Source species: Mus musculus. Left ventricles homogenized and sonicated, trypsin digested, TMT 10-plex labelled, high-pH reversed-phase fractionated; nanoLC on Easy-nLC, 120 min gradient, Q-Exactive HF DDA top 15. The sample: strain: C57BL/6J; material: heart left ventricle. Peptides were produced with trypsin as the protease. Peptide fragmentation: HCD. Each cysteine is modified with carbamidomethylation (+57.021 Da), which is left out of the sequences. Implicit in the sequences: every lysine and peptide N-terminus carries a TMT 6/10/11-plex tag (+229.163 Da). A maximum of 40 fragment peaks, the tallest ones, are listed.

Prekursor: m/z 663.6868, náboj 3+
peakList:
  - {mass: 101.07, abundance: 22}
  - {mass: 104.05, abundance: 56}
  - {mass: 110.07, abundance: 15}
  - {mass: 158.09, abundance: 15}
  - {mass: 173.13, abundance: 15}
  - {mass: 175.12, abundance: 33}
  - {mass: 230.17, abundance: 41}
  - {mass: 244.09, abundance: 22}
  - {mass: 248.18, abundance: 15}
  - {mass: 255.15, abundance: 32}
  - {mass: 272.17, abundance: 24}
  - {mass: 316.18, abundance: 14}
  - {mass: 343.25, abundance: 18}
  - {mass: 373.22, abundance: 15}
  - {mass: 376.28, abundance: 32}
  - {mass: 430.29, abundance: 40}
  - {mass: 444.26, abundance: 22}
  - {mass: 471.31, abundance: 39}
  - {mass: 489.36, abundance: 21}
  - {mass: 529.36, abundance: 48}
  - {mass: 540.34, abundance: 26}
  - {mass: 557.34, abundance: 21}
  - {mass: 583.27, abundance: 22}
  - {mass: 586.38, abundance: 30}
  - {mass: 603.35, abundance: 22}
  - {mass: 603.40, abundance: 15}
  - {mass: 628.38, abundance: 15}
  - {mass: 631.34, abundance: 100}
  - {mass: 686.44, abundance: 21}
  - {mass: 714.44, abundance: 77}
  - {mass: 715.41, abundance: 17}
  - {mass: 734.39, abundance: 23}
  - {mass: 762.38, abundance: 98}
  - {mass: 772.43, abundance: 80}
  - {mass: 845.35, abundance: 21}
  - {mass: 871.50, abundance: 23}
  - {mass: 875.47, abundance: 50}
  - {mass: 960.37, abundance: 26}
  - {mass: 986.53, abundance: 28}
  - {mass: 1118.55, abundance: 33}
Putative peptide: IQCMLQDVGSALATPR
Posterior probability: 0.99
Elemental formula: C81[13C]4H146N23[15N]O26S2 | Intensity explained: 66% | Cleavages seen: 15 of 15 | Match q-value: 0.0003 | Protein match: Corrinoid adenosyltransferase MMAB (Mmab, Q9D273) | Position in protein: 111-126 | Observed mass: 1988.039 Da | Residues whose order the peaks leave open: none
Interpreted peaks: 101.07: imm(Q); 104.05: imm(M); 158.09: y1-NH3; 175.12: y1; 230.17: intact tag; 244.09: int(QD); 255.15: y2-NH3; 272.17: y2; 343.25: b1; 373.22: y3; 444.26: y4; 471.31: b2; 557.34: y5; 603.35: a3; 628.38: y6; 631.34: b3; 715.41: y7; 734.39: a4; 762.38: b4; 772.43: y8; 871.50: y9; 875.47: b5; 986.53: y10; 1118.55: b7